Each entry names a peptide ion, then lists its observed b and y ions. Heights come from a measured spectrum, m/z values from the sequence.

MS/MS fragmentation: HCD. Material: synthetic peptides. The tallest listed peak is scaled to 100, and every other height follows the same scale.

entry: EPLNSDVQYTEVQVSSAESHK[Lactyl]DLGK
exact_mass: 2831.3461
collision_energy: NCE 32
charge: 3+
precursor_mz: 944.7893
147.113: 34.1 y1
204.134: 94.9 y2
227.103: 18.4 b2
317.218: 61.3 y3
340.187: 34.6 b3
432.245: 26.9 y4
528.770: 7.1 y9²⁺
615.802: 21.3 y11²⁺
632.361: 51.2 y5
656.289: 19.8 b6
729.365: 16.4 y13²⁺
755.357: 43.5 b7
769.420: 57.4 y6
778.899: 8.6 y14²⁺
856.452: 30.9 y7
975.476: 78.8 y17²⁺
985.495: 32.4 y8
1039.505: 72.5 y18²⁺
1056.532: 36.1 y9
1143.564: 47.2 y10
1146.553: 19.6 y20²⁺
1147.527: 42.9 b10
1190.069: 15.3 y21²⁺
1230.596: 100.0 y11
1247.091: 16.2 y22²⁺
1258.575: 16.3 b22²⁺
1276.569: 12.1 b11
1303.633: 26.7 y23²⁺
1329.664: 79.6 y12
1343.628: 19.7 b24²⁺
1375.638: 6.4 b12
1457.723: 20.2 y13
1556.792: 25.1 y14
1786.882: 6.3 y16

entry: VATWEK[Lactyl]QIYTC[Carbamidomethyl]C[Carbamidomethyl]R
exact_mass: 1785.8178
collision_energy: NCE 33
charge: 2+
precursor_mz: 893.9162
171.113: 50.0 b2
175.119: 100.0 y1
272.160: 38.1 b3
458.232: 12.7 b7²⁺
587.282: 13.5 b5

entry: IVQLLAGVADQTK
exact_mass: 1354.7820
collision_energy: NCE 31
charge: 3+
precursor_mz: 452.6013
147.113: 14.5 y1
213.160: 13.0 b2
248.160: 15.5 y2
281.645: 4.3 y5²⁺
331.179: 5.3 y6²⁺
341.218: 59.4 b3
376.219: 30.5 y3
451.751: 0.7 y9²⁺
454.302: 30.8 b4
491.246: 33.3 y4
562.283: 100.0 y5
567.386: 8.8 b5
638.424: 4.9 b6
661.352: 11.7 y6
695.445: 7.5 b7
718.373: 29.7 y7
789.410: 18.6 y8
794.513: 3.3 b8
902.494: 4.1 y9
1015.578: 0.5 y10

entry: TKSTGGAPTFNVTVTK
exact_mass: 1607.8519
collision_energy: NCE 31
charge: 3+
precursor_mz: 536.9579
147.113: 100.0 y1
230.150: 15.5 b2
248.160: 24.5 y2
317.182: 2.1 b3
331.198: 3.5 y6²⁺
347.229: 16.4 y3
401.209: 18.3 b9²⁺
448.277: 18.7 y4
455.256: 5.3 y8²⁺
503.782: 19.4 y9²⁺
531.764: 8.3 b11²⁺
532.273: 10.6 b6
539.301: 13.2 y10²⁺
547.345: 10.9 y5
581.299: 6.9 b12²⁺
603.310: 61.4 b7
661.388: 30.3 y6
700.362: 3.3 b8
801.410: 22.8 b9
808.456: 31.6 y7
909.504: 16.4 y8
1006.557: 9.3 y9
1062.521: 2.7 b11

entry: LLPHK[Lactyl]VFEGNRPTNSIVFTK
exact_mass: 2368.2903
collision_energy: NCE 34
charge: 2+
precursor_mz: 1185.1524
147.113: 31.2 y1
227.175: 38.8 b2
248.160: 61.6 y2
395.229: 92.1 y3
461.287: 21.9 b4
494.297: 46.7 y4
661.403: 31.8 b5
760.472: 27.8 b6
955.013: 20.6 y16²⁺
1023.542: 28.8 y17²⁺
1072.068: 100.0 y18²⁺
1162.658: 20.9 y10
1333.722: 59.4 y12
1462.765: 40.6 y13
1609.833: 70.6 y14
1708.902: 56.8 y15
1762.923: 21.8 b15
1909.018: 44.3 y16

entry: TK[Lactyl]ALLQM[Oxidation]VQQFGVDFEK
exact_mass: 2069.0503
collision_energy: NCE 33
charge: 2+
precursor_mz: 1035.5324
147.113: 13.0 y1
276.155: 8.1 y2
302.171: 46.0 b2
373.208: 100.0 b3
423.224: 15.8 y3
486.292: 24.9 b4
538.251: 19.0 y4
599.376: 3.5 b5
637.319: 5.0 y5
694.341: 28.9 y6
841.409: 28.6 y7
874.470: 3.9 b7
969.468: 7.0 y8
1097.526: 12.4 y9
1196.595: 18.3 y10
1343.630: 10.9 y11
1471.689: 9.0 y12
1584.773: 8.5 y13
1697.857: 2.4 y14
1768.894: 4.6 y15

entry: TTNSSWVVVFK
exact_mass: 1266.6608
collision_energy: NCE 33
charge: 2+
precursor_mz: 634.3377
147.113: 81.9 y1
203.103: 86.9 b2
294.181: 100.0 y2
393.250: 77.4 y3
492.318: 68.7 y4
591.386: 44.8 y5
777.466: 48.7 y6
864.498: 59.2 y7
951.530: 69.3 y8
1065.573: 97.1 y9